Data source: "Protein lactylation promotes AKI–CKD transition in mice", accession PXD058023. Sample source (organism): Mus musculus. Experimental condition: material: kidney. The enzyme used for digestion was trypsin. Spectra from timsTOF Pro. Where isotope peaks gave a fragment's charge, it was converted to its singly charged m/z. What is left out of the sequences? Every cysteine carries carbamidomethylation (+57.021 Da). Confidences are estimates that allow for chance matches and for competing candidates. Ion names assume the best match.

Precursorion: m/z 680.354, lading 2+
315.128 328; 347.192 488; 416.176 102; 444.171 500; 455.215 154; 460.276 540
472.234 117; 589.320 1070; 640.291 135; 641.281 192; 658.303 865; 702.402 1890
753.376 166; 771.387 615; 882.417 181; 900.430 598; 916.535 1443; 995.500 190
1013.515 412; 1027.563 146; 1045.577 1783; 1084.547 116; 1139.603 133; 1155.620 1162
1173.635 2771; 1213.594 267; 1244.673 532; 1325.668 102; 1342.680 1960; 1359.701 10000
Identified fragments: 347.192 = y3 +AEK | 460.276 = y4 +L | 589.320 = y5 +E | 702.402 = y6 +L | 916.535 = y7 +K[hydroxyisobutyryl] | 1045.577 = y8 +E | 1173.635 = y9 +Q | 1244.673 = y10 +A | 315.128 = b3 +DAQ | 444.171 = b4 +E | 658.303 = b5 +K[hydroxyisobutyryl] | 771.387 = b6 +L | 900.430 = b7 +E | 1013.515 = b8 +L | 1084.547 = b9 +A | 1213.594 = b10 +E | 1027.563 = y8-H2O | 1155.620 = y9-H2O | 640.291 = b5-H2O | 641.281 = b5-NH3 | 753.376 = b6-H2O | 882.417 = b7-H2O | 995.500 = b8-H2O | 416.176 = a4 | 1359.701 = precursor
Putative IDs:
1. DAQEK[hydroxyisobutyryl]LELAEK (0.90)
PTMs: hydroxyisobutyrylation on K5
Intensity explained: 91%
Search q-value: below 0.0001
Observed mass: 1358.693 Da
Residues whose order the peaks leave open: none